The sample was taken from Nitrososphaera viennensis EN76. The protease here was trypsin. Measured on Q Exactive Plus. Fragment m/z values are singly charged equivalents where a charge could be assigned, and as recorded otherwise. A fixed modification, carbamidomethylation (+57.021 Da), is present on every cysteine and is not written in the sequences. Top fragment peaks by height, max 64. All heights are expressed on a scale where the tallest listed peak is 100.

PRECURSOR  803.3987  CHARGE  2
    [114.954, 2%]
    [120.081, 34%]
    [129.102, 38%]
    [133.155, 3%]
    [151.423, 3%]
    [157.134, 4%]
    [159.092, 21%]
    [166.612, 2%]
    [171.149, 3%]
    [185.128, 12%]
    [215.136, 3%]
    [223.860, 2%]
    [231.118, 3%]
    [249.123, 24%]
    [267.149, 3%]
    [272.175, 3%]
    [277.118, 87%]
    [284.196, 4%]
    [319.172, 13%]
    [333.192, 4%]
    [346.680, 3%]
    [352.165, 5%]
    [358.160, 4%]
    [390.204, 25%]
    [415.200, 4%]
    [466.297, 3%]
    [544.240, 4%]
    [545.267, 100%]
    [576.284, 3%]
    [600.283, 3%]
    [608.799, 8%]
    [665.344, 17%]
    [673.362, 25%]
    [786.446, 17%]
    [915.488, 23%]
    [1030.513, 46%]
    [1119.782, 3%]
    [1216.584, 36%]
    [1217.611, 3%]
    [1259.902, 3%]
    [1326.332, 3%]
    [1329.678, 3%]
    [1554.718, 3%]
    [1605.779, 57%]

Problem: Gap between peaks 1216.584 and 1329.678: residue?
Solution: Gap of 113.094 observed, consistent with residue mass 113.084 for leucine or isoleucine (L/I).

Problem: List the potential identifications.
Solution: FELWDELKPEGSR - very high, 99%

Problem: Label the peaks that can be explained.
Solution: 120.081 F immonium, 159.092 W immonium, 249.123 a2, 277.118 b2, 319.172 y3, 358.160 int DEL, 390.204 b3, 415.200 int LWD, 544.240 int ELWD, 545.267 y5, 576.284 b4, 600.283 y10-NH3^2+, 608.799 y10^2+, 665.344 y11^2+, 673.362 y6, 786.446 y7, 915.488 y8, 1030.513 y9, 1216.584 y10, 1329.678 y11, 1605.779 p

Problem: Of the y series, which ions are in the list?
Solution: y3, y5, y6, y7, y8, y9, y10 and y11.

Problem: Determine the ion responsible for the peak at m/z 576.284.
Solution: m/z 576.284 is b4: the first 4 residues (FELW), charge 1+.

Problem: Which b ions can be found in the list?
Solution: b2, b3 and b4.

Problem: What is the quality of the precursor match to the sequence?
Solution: The error is -0.4 ppm, given a calculated m/z of 803.3990.